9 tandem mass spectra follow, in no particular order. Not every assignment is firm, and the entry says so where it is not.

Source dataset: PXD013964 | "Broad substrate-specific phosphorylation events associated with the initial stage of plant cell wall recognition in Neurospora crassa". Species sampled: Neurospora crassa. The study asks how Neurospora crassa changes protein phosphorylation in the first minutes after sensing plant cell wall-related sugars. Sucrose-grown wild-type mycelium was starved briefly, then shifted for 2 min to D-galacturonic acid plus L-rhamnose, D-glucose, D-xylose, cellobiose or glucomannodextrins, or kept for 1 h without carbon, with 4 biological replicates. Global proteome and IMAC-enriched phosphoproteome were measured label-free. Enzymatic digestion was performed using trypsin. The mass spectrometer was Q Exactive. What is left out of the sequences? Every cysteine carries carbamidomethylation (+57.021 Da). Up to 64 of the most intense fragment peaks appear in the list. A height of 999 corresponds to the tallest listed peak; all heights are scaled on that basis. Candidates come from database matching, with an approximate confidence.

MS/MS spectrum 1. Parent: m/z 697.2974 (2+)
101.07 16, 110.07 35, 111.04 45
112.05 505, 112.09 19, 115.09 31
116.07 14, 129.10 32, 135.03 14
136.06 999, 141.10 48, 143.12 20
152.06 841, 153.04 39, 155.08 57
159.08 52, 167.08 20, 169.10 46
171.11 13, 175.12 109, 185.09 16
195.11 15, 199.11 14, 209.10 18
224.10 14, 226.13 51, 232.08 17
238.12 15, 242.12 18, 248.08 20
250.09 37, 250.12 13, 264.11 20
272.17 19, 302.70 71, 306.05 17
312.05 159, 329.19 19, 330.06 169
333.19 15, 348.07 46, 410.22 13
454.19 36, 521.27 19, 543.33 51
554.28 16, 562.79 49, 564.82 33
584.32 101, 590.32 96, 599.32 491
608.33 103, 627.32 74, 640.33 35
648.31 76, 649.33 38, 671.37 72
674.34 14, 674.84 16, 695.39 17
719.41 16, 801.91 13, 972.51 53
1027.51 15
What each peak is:
175.12	y1
648.31	p-98^2
972.51	y10-98
226.13	b2-98
564.82	y11-98^2
112.09	immonium R-17
521.27	y5
719.41	y7
333.19	y3
410.22	b4-98
Plausible peptides: {"S(ph)RPSS(ph)VVSTASR": "moderate", "S(ph)RPS(ph)SVVSTASR": "very weak"}
Precursor neutral mass: 1392.580 Da

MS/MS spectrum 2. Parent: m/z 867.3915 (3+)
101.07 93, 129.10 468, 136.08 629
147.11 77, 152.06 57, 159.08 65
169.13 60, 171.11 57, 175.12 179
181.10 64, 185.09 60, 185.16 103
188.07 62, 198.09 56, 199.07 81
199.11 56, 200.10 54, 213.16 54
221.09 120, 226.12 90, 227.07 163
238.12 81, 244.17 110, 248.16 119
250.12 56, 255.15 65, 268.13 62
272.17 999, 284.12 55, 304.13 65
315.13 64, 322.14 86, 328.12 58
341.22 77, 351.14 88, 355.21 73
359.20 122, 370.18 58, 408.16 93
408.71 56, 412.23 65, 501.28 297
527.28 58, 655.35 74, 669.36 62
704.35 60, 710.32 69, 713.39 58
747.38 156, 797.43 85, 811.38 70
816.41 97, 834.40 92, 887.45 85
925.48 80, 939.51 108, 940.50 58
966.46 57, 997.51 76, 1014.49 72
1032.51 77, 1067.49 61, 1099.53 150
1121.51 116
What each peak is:
272.17	y2
136.08	immonium Y
175.12	y1
747.38	y6
359.20	y3
816.41	y7-18
101.07	immonium Q
834.40	y7
322.14	internal TGY
1032.51	y9
1014.49	y9-18
304.13	internal TGY-18
255.15	y2-17
185.09	b2
370.18	b4
966.46	b10-17
408.71	y7-18^2
Plausible peptides: {"SPGQQLSPTSPTGYS(ph)PTSPQYSPR": "weak", "SPGQQLS(ph)PTSPTGYSPTSPQYSPR": "very weak", "SPGQQLSPTS(ph)PTGYSPTSPQYSPR": "very weak", "SPGQQLSPTSPTGY(ph)SPTSPQYSPR": "very weak"}
Precursor neutral mass: 2599.153 Da

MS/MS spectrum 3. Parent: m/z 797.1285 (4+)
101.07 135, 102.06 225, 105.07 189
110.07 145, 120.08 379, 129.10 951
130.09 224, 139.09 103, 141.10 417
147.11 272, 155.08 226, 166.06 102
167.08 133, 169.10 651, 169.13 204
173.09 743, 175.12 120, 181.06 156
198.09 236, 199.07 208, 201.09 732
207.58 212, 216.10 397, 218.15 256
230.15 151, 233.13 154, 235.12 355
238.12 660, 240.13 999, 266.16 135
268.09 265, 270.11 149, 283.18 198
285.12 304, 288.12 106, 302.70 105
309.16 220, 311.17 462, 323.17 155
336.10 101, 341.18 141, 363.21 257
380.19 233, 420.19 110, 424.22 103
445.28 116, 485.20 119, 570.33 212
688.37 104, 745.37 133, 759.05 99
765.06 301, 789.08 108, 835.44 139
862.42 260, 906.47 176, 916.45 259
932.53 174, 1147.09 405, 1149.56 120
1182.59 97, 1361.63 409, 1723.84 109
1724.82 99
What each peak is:
240.13	internal PAA
129.10	y1-18
173.09	a2
201.09	b2
311.17	internal PAAA
1361.63	y12
1147.09	y21^2
120.08	immonium F
765.06	y21^3
147.11	y1
862.42	y15^2
363.21	internal KPH
218.15	y2
102.06	immonium E
130.09	y1-17
570.33	internal PAATTK
906.47	y8
270.11	b3-18
110.07	immonium H
341.18	internal KPD
835.44	y7
101.07	immonium Q
745.37	y13^2
1149.56	y10
485.20	b5-98
445.28	y4
1723.84	y15
288.12	b3
688.37	y6
336.10	internal S(ph)PA
1182.59	y22^2
Plausible peptides: {"AESQS(ph)PAAAPAATTKPHKPDQDAFNENLAK": "strong"}
Calculated monoisotopic mass: 3184.4826 Da
Share of listed intensity explained: 55%
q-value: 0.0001
From protein: Nuclear segregation protein (NCU05304, Q7S8Z6)
Precursor neutral mass: 3184.485 Da

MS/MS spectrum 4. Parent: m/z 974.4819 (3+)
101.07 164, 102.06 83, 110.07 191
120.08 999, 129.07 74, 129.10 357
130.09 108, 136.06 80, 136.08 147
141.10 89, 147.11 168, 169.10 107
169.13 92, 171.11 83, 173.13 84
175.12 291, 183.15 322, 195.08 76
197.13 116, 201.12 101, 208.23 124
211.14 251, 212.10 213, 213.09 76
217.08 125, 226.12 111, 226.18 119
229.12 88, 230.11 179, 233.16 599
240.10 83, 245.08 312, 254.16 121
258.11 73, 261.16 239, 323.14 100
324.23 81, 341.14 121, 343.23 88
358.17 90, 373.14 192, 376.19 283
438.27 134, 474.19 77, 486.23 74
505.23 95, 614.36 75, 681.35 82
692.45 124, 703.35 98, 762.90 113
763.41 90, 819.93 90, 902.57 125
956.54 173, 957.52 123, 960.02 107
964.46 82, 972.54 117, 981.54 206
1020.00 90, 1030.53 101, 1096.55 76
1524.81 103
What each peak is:
120.08	immonium F
233.16	a2
129.10	y1-18
376.19	b3
261.16	b2
981.54	y18-98^2
373.14	internal DEQ
147.11	y1
101.07	immonium Q
438.27	internal PILN
341.14	internal NPE
762.90	y14-98^2
130.09	y1-17
1524.81	y14-98
1030.53	y18^2
323.14	internal NPE-18
505.23	b4
819.93	y15-98^2
343.23	y3
102.06	immonium E
324.23	internal PIL
474.19	internal DEQT
614.36	y6
Plausible peptides: {"FLDEQTQPILNPETEKTS(ph)RPSSPVK": "very weak", "FLDEQTQPILNPETEKT(ph)SRPSSPVK": "very weak", "FLDEQTQPILNPET(ph)EKTSRPSSPVK": "very weak", "FLDEQTQPILNPETEKTSRPSS(ph)PVK": "very weak"}
From protein: DUF4045 domain-containing protein (NCU00219, Q7RXK8)
Precursor neutral mass: 2920.424 Da

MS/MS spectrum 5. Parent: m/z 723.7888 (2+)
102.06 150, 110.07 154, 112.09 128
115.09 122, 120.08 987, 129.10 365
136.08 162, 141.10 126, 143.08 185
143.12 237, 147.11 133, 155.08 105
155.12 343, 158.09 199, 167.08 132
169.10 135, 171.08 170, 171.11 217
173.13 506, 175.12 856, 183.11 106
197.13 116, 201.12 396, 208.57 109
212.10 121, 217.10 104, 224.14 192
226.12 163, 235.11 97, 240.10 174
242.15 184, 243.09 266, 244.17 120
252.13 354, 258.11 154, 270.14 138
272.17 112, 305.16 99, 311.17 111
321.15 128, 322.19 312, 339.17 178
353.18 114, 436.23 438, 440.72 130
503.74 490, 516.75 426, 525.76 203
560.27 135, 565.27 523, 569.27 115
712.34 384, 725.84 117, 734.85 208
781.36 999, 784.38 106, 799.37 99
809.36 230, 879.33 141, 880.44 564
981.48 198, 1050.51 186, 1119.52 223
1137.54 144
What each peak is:
781.36	y6-98
120.08	immonium F
175.12	y1
880.44	y7-98
565.27	y4
173.13	a2
436.23	y3
201.12	b2
712.34	y5
322.19	y2
158.09	y1-17
981.48	y8-98
102.06	immonium E
879.33	y6
270.14	b3-98
440.72	y7-98^2
112.09	immonium R-17
183.11	b2-18
305.16	y2-17
Plausible peptides: {"ISS(ph)TVS(ph)FENFR": "moderate", "IS(ph)STVS(ph)FENFR": "very weak"}
From protein: alpha-1,3-glucan synthase (NCU02478, Q7SG86)
Precursor neutral mass: 1445.563 Da

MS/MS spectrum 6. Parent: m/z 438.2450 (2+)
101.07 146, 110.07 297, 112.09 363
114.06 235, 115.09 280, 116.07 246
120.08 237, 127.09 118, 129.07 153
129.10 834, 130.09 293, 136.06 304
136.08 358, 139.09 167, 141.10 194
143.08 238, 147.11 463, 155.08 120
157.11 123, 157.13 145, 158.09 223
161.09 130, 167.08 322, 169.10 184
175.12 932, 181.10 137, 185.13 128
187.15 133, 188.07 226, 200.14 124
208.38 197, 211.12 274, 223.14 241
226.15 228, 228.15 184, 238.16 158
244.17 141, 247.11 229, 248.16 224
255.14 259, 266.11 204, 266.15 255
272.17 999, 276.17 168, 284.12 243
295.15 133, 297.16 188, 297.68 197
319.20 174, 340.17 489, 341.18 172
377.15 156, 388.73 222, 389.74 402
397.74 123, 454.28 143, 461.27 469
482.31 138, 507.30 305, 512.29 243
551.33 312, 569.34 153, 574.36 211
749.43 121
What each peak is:
129.10	y1-18
461.27	y5
147.11	y1
130.09	y1-17
284.12	b3-18
114.06	b1
248.16	y2
574.36	y6
319.20	y3
Plausible peptides: {"(ac)-ASTIAAATK": "strong"}
Calculated monoisotopic mass: 874.4760 Da
Share of listed intensity explained: 19%
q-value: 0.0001
From protein: Small ribosomal subunit protein uS17m (mrps17, Q7S4E0)
Precursor neutral mass: 874.475 Da

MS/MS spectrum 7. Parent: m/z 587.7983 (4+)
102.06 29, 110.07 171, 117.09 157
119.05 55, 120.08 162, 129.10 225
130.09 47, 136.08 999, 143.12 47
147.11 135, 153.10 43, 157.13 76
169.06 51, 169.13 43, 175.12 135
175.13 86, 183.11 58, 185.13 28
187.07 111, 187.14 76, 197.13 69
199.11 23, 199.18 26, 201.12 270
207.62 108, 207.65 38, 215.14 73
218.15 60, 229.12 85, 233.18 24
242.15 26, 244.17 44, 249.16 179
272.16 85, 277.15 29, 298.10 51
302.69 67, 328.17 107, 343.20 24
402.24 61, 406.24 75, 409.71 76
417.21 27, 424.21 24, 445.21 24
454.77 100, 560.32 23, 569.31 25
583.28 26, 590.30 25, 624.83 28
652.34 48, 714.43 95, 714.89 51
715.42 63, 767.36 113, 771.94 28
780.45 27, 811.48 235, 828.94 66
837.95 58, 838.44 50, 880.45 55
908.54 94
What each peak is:
136.08	immonium Y
811.48	y8
129.10	y1-18
147.11	y1
187.07	b2
454.77	y9^2
714.43	y7
908.54	y9
272.16	a3
406.24	y8^2
837.95	y16-98^2
169.06	b2-18
130.09	y1-17
102.06	a1
780.45	y15-98^2
445.21	b4-18
Plausible peptides: {"EGLYLDIDRPST(ph)PPGGIRPSK": "weak", "EGLYLDIDRPS(ph)TPPGGIRPSK": "very weak"}
From protein: IEC3 subunit of the Ino80 complex, chromatin re-modelling-domain-containing protein (NCU03858, Q7RW76)
Precursor neutral mass: 2347.164 Da

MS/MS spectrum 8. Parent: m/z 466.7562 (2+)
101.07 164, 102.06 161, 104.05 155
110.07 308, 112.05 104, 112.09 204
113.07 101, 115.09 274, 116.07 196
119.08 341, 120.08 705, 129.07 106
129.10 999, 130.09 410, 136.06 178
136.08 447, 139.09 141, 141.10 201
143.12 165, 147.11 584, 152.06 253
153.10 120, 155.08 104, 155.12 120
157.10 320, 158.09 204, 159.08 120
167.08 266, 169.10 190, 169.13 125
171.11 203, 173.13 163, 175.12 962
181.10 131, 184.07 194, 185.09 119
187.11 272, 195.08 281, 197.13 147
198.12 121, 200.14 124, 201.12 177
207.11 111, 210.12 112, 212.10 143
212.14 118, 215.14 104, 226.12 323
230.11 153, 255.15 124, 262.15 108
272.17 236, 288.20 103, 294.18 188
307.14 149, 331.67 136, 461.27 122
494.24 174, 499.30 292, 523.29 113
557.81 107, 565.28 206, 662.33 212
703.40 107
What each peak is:
129.10	y1-18
147.11	y1
130.09	y1-17
101.07	immonium Q
102.06	immonium E
230.11	b2
212.10	b2-18
461.27	y4
703.40	y6
Plausible peptides: {"TQEISNLK": "strong"}
Calculated monoisotopic mass: 931.4975 Da
Share of listed intensity explained: 20%
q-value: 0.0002
From protein: Heat shock protein hsp88 (hsp88, O74225)
Precursor neutral mass: 931.498 Da

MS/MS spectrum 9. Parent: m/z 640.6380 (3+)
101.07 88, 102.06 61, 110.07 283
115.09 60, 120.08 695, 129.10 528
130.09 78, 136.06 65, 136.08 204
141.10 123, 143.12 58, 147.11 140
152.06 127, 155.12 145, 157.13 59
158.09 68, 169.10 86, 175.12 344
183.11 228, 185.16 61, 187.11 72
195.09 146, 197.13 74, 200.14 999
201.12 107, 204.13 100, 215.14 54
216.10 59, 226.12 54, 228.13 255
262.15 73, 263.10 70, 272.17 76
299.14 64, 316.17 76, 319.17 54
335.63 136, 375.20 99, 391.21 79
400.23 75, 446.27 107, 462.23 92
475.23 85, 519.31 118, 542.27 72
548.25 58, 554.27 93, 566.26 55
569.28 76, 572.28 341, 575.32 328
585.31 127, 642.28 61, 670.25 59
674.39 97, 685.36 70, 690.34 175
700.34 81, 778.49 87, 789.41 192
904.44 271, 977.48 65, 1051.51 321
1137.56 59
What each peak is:
120.08	immonium F
175.12	y1
572.28	y6-98
110.07	immonium H
183.11	b4-17^2
335.63	y6^2
519.31	b5
475.23	y5-98
391.21	internal PGVH
569.28	b11^2
262.15	y2
685.36	y7-98
158.09	y1-17
670.25	y6
1137.56	b11
319.17	y3
Plausible peptides: {"KPGVHPATSFDLPSS(ph)GSR": "weak", "KPGVHPATSFDLPS(ph)SGSR": "weak"}
From protein: Universal stress protein family domain-containing protein (NCU04807, V5IKM4)
Precursor neutral mass: 1918.892 Da